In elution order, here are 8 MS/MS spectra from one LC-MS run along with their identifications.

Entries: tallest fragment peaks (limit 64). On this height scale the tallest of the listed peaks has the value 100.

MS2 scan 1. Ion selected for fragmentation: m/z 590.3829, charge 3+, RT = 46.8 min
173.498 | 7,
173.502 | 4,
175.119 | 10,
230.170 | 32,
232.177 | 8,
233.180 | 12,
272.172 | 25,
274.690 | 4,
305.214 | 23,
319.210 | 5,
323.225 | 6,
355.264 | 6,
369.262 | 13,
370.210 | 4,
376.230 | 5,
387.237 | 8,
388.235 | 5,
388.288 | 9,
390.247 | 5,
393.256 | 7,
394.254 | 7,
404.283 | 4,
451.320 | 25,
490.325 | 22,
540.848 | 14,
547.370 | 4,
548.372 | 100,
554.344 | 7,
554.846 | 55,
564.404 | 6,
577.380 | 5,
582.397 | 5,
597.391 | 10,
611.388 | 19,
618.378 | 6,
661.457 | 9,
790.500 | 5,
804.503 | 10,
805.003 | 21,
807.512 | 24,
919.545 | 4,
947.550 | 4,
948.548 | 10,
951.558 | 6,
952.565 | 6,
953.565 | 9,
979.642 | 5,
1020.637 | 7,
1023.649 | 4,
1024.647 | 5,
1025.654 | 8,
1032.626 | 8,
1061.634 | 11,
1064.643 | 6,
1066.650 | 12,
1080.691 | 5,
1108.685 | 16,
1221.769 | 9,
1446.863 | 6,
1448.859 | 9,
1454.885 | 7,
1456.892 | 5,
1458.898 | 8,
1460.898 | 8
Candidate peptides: {"(+304.21)-K(+304.21)LEEIPK(+304.21)": 0.99}
Intensity explained: 45%; Bonds covered: 6 of 6
Fragment matches:
| m/z | ion |
|---|---|
| 451.320 | y1 |
| 548.372 | y2 |
| 274.690 | y2²⁺ |
| 661.457 | y3 |
| 790.500 | y4 |
| 919.545 | y5 |
| 1032.626 | y6 |
| 369.262 | b1²⁺ |
| 979.642 | b3 |
| 490.325 | b3²⁺ |
| 1108.685 | b4 |
| 554.846 | b4²⁺ |
| 1221.769 | b5 |
| 611.388 | b5²⁺ |
| 387.237 | y4-NH3²⁺ |
| 1080.691 | a4 |
| 305.214 | whole tag |

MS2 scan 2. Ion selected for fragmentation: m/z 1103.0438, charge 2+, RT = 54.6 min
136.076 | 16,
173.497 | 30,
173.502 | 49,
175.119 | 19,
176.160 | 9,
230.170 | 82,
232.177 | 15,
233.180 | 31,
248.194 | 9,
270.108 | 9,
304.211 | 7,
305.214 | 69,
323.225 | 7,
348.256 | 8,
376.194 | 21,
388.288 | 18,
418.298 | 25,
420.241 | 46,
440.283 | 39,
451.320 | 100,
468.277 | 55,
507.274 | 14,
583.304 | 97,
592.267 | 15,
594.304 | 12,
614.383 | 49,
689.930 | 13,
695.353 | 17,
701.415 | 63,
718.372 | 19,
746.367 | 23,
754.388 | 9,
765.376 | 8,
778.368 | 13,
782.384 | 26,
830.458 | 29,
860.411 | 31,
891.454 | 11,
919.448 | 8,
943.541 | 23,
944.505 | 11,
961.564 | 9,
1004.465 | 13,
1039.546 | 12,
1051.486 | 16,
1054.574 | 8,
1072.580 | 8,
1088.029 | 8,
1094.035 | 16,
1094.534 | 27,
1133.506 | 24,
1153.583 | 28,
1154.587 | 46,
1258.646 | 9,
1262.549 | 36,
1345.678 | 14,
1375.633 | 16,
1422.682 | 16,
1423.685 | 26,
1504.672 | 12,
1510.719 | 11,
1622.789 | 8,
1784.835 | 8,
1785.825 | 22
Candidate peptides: {"(+304.21)-YDYNSGEELESYK(+304.21)": 0.99}
Intensity explained: 52%; Bonds covered: 12 of 12
Fragment matches:
| m/z | ion |
|---|---|
| 451.320 | y1 |
| 614.383 | y2 |
| 701.415 | y3 |
| 830.458 | y4 |
| 943.541 | y5 |
| 1072.580 | y6 |
| 1258.646 | y8 |
| 1345.678 | y9 |
| 1622.789 | y11 |
| 468.277 | b1 |
| 583.304 | b2 |
| 746.367 | b3 |
| 860.411 | b4 |
| 1004.465 | b6 |
| 1133.506 | b7 |
| 1262.549 | b8 |
| 1375.633 | b9 |
| 1504.672 | b10 |
| 1054.574 | y6-H2O |
| 440.283 | a1 |
| 718.372 | a3 |
| 1094.035 | p-H2O²⁺ |
| 1094.534 | p-NH3²⁺ |
| 136.076 | imm Y |
| 305.214 | whole tag |

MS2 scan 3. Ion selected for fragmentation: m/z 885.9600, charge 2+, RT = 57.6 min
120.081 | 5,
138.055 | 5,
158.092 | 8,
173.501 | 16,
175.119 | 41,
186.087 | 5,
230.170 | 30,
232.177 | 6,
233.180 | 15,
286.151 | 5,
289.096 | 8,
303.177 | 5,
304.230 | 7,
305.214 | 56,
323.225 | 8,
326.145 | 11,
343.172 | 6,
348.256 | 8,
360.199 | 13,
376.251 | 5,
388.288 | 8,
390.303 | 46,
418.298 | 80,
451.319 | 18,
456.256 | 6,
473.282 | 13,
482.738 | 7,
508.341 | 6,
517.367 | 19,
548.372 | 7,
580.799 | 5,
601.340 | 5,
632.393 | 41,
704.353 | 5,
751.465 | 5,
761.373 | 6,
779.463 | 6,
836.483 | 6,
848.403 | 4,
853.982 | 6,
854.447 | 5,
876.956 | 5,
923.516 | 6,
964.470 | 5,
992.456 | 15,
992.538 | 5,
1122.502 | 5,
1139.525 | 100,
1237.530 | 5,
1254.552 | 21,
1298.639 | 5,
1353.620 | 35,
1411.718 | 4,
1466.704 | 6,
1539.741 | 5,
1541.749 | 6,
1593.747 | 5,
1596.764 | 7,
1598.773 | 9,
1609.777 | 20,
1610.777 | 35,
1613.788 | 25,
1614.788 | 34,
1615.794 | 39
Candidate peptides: {"(+304.21)-IVDFGSSC(+57.02)QLGQR": 0.99}
Intensity explained: 62%; Bonds covered: 12 of 12
Fragment matches:
| m/z | ion |
|---|---|
| 175.119 | y1 |
| 303.177 | y2 |
| 360.199 | y3 |
| 473.282 | y4 |
| 601.340 | y5 |
| 761.373 | y6 |
| 848.403 | y7 |
| 992.456 | y9 |
| 1139.525 | y10 |
| 1254.552 | y11 |
| 1353.620 | y12 |
| 418.298 | b1 |
| 517.367 | b2 |
| 632.393 | b3 |
| 779.463 | b4 |
| 836.483 | b5 |
| 923.516 | b6 |
| 1298.639 | b9 |
| 1411.718 | b10 |
| 158.092 | y1-NH3 |
| 286.151 | y2-NH3 |
| 343.172 | y3-NH3 |
| 456.256 | y4-NH3 |
| 1122.502 | y10-NH3 |
| 1237.530 | y11-NH3 |
| 992.538 | b7-H2O |
| 390.303 | a1 |
| 751.465 | a4 |
| 876.956 | p-H2O²⁺ |
| 186.087 | internal GQ |
| 289.096 | internal C(+57.02)Q |
| 120.081 | imm F |
| 305.214 | whole tag |

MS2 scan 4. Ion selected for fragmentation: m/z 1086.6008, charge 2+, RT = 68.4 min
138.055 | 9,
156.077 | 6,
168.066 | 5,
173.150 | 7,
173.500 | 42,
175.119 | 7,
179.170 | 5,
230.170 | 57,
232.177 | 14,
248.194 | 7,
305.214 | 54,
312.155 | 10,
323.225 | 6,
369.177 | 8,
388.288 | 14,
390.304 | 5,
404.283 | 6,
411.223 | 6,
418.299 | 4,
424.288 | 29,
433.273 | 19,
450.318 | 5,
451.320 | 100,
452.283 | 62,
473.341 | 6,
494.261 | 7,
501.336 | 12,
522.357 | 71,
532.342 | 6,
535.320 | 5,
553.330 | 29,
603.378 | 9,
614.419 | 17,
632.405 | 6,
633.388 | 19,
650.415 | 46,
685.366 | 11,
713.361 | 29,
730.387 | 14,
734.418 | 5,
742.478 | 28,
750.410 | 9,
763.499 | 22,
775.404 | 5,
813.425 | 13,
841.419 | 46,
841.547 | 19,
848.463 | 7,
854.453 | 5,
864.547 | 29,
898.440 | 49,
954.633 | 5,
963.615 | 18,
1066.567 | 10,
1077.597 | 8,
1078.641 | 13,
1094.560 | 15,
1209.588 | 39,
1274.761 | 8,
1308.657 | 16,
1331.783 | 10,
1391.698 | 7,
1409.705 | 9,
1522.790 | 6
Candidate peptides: {"(+304.21)-FTC(+57.02)QGPVDVTIQAK(+304.21)": 0.99}
Intensity explained: 68%; Bonds covered: 12 of 13
Fragment matches:
| m/z | ion |
|---|---|
| 451.320 | y1 |
| 522.357 | y2 |
| 650.415 | y3 |
| 763.499 | y4 |
| 864.547 | y5 |
| 963.615 | y6 |
| 1078.641 | y7 |
| 1274.761 | y9 |
| 1331.783 | y10 |
| 452.283 | b1 |
| 553.330 | b2 |
| 713.361 | b3 |
| 841.419 | b4 |
| 898.440 | b5 |
| 1094.560 | b7 |
| 1209.588 | b8 |
| 1308.657 | b9 |
| 1409.705 | b10 |
| 1522.790 | b11 |
| 632.405 | y3-H2O |
| 633.388 | y3-NH3 |
| 535.320 | b2-H2O |
| 1391.698 | b10-H2O |
| 424.288 | a1 |
| 685.366 | a3 |
| 813.425 | a4 |
| 1066.567 | a7 |
| 1077.597 | p-H2O²⁺ |
| 312.155 | internal PVD |
| 369.177 | internal GPVD |
| 411.223 | internal PVDV |
| 305.214 | whole tag |

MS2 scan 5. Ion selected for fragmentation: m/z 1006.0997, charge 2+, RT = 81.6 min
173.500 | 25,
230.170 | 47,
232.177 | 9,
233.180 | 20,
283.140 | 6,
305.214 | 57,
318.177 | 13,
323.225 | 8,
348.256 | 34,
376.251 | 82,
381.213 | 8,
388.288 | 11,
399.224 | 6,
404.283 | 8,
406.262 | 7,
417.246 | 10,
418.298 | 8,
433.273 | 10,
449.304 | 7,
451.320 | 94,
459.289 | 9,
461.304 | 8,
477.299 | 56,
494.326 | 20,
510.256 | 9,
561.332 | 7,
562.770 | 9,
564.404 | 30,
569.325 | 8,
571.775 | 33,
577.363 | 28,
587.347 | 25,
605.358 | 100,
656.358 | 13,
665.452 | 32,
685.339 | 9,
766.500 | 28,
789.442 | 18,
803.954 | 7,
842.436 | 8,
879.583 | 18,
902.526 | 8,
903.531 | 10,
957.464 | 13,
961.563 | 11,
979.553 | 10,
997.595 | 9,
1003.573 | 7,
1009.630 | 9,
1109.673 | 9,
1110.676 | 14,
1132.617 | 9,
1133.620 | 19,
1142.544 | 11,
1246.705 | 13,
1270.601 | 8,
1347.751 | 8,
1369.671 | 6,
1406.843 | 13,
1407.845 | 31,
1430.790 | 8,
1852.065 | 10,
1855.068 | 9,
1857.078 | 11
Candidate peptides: {"(+304.21)-ATQPSLTELTTLK(+304.21)": 0.99}
Intensity explained: 57%; Bonds covered: 11 of 12
Fragment matches:
| m/z | ion |
|---|---|
| 451.320 | y1 |
| 564.404 | y2 |
| 665.452 | y3 |
| 766.500 | y4 |
| 879.583 | y5 |
| 1109.673 | y7 |
| 1406.843 | y10 |
| 376.251 | b1 |
| 477.299 | b2 |
| 605.358 | b3 |
| 789.442 | b5 |
| 902.526 | b6 |
| 1003.573 | b7 |
| 1132.617 | b8 |
| 459.289 | b2-H2O |
| 587.347 | b3-H2O |
| 348.256 | a1 |
| 449.304 | a2 |
| 577.363 | a3 |
| 997.595 | p-NH3²⁺ |
| 399.224 | internal PSLT |
| 305.214 | whole tag |

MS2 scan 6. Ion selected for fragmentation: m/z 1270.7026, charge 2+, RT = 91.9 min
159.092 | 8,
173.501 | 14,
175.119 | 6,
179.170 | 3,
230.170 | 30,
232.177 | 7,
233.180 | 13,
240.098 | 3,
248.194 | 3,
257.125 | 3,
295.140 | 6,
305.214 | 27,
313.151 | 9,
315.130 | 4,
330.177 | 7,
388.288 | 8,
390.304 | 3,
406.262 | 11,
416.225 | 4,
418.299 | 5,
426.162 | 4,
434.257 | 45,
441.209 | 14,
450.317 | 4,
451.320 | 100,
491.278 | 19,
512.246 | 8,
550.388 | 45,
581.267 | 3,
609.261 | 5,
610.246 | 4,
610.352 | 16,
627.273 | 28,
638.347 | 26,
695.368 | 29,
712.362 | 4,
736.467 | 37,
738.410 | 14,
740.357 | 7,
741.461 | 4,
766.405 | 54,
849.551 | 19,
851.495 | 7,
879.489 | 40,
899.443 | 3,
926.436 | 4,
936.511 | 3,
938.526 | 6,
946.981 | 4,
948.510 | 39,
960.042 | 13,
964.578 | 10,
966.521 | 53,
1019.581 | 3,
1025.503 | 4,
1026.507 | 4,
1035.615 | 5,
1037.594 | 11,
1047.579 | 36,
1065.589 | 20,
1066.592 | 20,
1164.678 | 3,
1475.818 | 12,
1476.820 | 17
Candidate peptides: {"(+304.21)-EGFGALSVPSQQADLWVK(+304.21)": 0.99}
Intensity explained: 81%; Bonds covered: 14 of 17
Fragment matches:
| m/z | ion |
|---|---|
| 451.320 | y1 |
| 550.388 | y2 |
| 736.467 | y3 |
| 849.551 | y4 |
| 964.578 | y5 |
| 1035.615 | y6 |
| 1475.818 | y10 |
| 738.410 | y10²⁺ |
| 434.257 | b1 |
| 491.278 | b2 |
| 638.347 | b3 |
| 695.368 | b4 |
| 766.405 | b5 |
| 879.489 | b6 |
| 966.521 | b7 |
| 1065.589 | b8 |
| 948.510 | b7-H2O |
| 1047.579 | b8-H2O |
| 406.262 | a1 |
| 610.352 | a3 |
| 851.495 | a6 |
| 938.526 | a7 |
| 1037.594 | a8 |
| 257.125 | internal QQ |
| 295.140 | internal PSQ-H2O |
| 313.151 | internal PSQ |
| 315.130 | internal QAD |
| 441.209 | internal PSQQ |
| 512.246 | internal PSQQA |
| 627.273 | internal PSQQAD |
| 159.092 | imm W |
| 305.214 | whole tag |
| 1066.592 | b8+i |
| 1476.820 | y10+i |

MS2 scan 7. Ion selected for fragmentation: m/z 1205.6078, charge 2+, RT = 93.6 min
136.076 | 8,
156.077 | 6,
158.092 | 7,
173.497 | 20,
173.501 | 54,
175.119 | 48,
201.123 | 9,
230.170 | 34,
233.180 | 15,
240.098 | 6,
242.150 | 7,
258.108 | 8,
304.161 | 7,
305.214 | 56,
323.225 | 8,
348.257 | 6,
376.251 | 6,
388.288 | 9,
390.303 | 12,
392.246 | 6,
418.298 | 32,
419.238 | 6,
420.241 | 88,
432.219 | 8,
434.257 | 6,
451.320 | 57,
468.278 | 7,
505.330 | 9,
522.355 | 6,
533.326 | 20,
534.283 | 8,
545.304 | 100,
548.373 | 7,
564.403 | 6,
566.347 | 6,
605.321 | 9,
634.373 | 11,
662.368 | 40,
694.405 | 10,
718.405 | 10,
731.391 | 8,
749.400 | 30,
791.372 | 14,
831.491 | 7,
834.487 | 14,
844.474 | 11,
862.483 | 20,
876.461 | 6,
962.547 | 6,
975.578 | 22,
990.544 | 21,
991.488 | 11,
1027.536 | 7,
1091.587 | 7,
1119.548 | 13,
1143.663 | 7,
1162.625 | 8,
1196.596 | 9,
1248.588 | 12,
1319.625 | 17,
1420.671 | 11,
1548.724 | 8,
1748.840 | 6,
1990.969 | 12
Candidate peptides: {"(+304.21)-DLESLQTAEQSLMDLQER": 0.99}
Intensity explained: 63%; Bonds covered: 15 of 17
Fragment matches:
| m/z | ion |
|---|---|
| 175.119 | y1 |
| 304.161 | y2 |
| 432.219 | y3 |
| 545.304 | y4 |
| 791.372 | y6 |
| 991.488 | y8 |
| 1119.548 | y9 |
| 1248.588 | y10 |
| 1319.625 | y11 |
| 1420.671 | y12 |
| 1548.724 | y13 |
| 1748.840 | y15 |
| 1990.969 | y17 |
| 420.241 | b1 |
| 533.326 | b2 |
| 662.368 | b3 |
| 749.400 | b4 |
| 862.483 | b5 |
| 990.544 | b6 |
| 1091.587 | b7 |
| 1162.625 | b8 |
| 158.092 | y1-NH3 |
| 731.391 | b4-H2O |
| 844.474 | b5-H2O |
| 392.246 | a1 |
| 505.330 | a2 |
| 634.373 | a3 |
| 834.487 | a5 |
| 962.547 | a6 |
| 1196.596 | p-H2O²⁺ |
| 201.123 | internal SL |
| 240.098 | internal EQ-H2O |
| 242.150 | internal LQ |
| 258.108 | internal EQ |
| 305.214 | whole tag |

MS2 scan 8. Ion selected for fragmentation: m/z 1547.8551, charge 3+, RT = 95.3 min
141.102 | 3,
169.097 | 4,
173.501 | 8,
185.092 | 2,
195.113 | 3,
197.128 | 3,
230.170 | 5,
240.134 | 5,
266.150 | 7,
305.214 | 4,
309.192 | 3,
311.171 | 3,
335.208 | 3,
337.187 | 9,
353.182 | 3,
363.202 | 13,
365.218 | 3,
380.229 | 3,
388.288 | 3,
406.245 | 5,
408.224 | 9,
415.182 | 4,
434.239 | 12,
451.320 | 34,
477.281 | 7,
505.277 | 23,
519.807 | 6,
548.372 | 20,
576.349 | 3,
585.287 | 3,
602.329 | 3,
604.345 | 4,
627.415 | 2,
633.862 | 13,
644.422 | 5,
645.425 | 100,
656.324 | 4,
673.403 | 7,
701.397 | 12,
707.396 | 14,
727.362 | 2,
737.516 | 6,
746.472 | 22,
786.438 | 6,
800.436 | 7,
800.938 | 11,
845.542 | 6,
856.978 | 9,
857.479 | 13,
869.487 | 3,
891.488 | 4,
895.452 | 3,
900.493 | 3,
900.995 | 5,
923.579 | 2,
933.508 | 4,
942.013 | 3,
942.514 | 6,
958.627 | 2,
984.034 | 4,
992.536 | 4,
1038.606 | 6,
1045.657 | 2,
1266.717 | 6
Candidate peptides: {"(+304.21)-K(+304.21)GEDLDFWLSTTPPPAAAPVPAPSTEGLAASIVTPPK(+304.21)": 0.90}
Intensity explained: 80%; Bonds covered: 16 of 36
Fragment matches:
| m/z | ion |
|---|---|
| 451.320 | y1 |
| 548.372 | y2 |
| 645.425 | y3 |
| 746.472 | y4 |
| 845.542 | y5 |
| 958.627 | y6 |
| 1045.657 | y7 |
| 737.516 | b1 |
| 923.579 | b3 |
| 1038.606 | b4 |
| 519.807 | b4²⁺ |
| 576.349 | b5²⁺ |
| 1266.717 | b6 |
| 633.862 | b6²⁺ |
| 707.396 | b7²⁺ |
| 800.436 | b8²⁺ |
| 856.978 | b9²⁺ |
| 900.493 | b10²⁺ |
| 627.415 | y3-H2O |
| 891.488 | b10-H2O²⁺ |
| 942.013 | b11-H2O²⁺ |
| 992.536 | b12-H2O²⁺ |
| 141.102 | internal PA-CO |
| 169.097 | internal PA |
| 185.092 | internal PS |
| 195.113 | internal PP |
| 197.128 | internal PV |
| 240.134 | internal PAA |
| 266.150 | internal PPA |
| 311.171 | internal PAAA |
| 337.187 | internal PPAA |
| 353.182 | internal PAPS |
| 363.202 | internal PPPA |
| 365.218 | internal APVP |
| 408.224 | internal PPAAA |
| 415.182 | internal GEDL |
| 434.239 | internal PPPAA |
| 505.277 | internal PPPAAA |
| 585.287 | internal PSTEGL |
| 305.214 | whole tag |
| 800.938 | b8²⁺+i |
| 857.479 | b9²⁺+i |
| 900.995 | b10²⁺+i |

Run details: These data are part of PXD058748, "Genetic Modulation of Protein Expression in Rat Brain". The sample derives from Rattus norvegicus. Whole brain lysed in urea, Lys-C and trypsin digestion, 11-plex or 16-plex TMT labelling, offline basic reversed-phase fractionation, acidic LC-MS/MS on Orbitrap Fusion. Sample details: material: whole brain. Enzyme: trypsin. For these measurements the instrument was Orbitrap Fusion and fragmentation was done by HCD.